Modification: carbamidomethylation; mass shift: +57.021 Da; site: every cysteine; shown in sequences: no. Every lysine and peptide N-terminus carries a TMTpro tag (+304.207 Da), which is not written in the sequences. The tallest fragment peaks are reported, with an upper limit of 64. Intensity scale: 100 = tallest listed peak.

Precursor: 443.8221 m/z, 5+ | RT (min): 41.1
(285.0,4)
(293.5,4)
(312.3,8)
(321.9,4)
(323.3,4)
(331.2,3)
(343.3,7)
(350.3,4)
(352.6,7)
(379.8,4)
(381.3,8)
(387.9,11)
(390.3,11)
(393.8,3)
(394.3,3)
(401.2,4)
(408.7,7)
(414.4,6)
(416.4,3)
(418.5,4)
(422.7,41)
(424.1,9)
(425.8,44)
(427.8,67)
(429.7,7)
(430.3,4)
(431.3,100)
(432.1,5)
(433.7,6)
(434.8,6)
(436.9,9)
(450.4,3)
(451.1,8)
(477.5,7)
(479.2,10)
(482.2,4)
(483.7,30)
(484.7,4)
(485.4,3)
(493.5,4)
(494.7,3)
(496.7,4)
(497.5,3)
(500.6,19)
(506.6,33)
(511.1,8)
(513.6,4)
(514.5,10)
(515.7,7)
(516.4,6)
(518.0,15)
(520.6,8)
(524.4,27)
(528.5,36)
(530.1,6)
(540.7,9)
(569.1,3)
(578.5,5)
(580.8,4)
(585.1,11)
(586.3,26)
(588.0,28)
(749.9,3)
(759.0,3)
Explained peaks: 312.3 = y2 +HR; 586.3 = y4 +CN; 451.1 = y7++ +NSI; 524.4 = y8++ +F; 387.9 = y9+++ +L; 528.5 = b6++; 585.1 = b7++ +L; 506.6 = b10+++ +FNS
Putative peptide: M(ox)HESLHLFNSICNHR (95%)
Molecular formula: C88[13C]7H148N28[15N]2O27S2; Calculated mass: 2214.0747 Da; Intensity explained: 21%; Cleavages seen: 6 of 14; From protein: Guanine nucleotide-binding protein G(t) subunit alpha-1 (Gnat1, P20612); Location: 239-253; Species: Mus musculus; Observed mass: 2214.074 Da

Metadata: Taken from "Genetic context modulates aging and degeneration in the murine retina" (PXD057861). Sample origin: Mus musculus. Digest: trypsin. Instrument = Orbitrap Eclipse; fragmentation = CID. Fragment tolerance: 0.5 m/z.